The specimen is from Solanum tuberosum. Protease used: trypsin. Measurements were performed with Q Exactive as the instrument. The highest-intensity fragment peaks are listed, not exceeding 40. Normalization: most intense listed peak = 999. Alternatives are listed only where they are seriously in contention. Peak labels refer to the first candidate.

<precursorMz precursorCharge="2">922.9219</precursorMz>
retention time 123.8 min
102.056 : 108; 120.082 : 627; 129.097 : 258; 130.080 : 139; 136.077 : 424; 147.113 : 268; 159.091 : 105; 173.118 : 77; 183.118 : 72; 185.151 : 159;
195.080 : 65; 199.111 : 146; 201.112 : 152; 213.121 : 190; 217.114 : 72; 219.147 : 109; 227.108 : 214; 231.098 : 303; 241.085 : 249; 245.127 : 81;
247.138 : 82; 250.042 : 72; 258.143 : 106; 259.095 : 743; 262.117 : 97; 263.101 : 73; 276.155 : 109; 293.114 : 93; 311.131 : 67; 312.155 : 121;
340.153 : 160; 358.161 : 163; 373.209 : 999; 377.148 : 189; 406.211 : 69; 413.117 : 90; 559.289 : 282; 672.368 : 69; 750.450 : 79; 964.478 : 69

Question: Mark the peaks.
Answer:
- y3, 373.209
- b2, 259.095
- immonium F, 120.082
- immonium Y, 136.077
- a2, 231.098
- y4, 559.289
- y1, 147.113
- b2-H2O, 241.085
- int. FND, 377.148
- b3, 358.161
- b3-H2O, 340.153
- y2, 276.155
- a1, 102.056
- y2-H2O, 258.143
- immonium W, 159.091
- int. FN, 262.117
- int. YE, 293.114
- int. DF, 263.101
- y5, 672.368
- y7, 964.478

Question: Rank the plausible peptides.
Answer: EEVFNDFYELWPEK (high)

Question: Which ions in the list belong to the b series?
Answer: b2 and b3.

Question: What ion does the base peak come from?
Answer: What appears at m/z 373.209 is y3, namely the last 3 residues (PEK), charge 1+.